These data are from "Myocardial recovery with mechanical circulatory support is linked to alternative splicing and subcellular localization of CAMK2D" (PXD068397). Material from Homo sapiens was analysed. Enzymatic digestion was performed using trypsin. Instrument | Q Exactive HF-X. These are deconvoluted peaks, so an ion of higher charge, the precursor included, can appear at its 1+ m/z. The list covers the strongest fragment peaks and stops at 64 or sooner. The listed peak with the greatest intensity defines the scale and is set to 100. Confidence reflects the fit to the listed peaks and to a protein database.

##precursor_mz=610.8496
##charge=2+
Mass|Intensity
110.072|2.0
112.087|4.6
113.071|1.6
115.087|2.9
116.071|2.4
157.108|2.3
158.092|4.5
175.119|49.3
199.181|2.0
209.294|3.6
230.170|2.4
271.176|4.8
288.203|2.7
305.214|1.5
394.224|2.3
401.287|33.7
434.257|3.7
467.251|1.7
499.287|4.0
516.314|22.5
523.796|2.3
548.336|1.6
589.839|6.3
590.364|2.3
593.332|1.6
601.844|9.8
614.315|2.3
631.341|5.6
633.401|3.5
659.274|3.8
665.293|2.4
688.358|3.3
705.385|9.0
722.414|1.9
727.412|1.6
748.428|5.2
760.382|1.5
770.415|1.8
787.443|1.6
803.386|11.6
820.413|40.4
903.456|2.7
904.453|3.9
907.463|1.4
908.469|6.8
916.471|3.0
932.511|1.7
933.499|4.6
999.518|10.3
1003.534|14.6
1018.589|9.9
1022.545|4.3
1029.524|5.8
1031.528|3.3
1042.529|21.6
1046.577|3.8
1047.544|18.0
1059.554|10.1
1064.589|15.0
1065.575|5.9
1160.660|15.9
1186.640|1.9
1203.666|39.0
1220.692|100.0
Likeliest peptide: (tmtpro)-ERDDILR [0.99]
Modified residues: a TMTpro tag on the N-terminus; Formula: C45[13C]7H90N14[15N]2O17; Calculated mass: 1219.6845 Da; Bond coverage: 6 of 6; Protein's organism: Homo sapiens; Precursor neutral mass: 1219.685 Da
Matched peaks:
112.09 imm. R-17
157.11 y1-18
158.09 y1-17
175.12 y1
271.18 y2-17
288.20 y2
305.21 tag ion
394.22 y6^2
401.29 y3
434.26 b1
467.25 b5^2
499.29 y4-17
516.31 y4
523.80 b6^2
590.36 b2
601.84 parent-18^2
614.32 y5-17
631.34 y5
688.36 b3-17
705.39 b3
770.42 y6-17
787.44 y6
803.39 b4-17
820.41 b4
916.47 b5-17
933.50 b5
1018.59 a6
1046.58 b6
1220.69 parent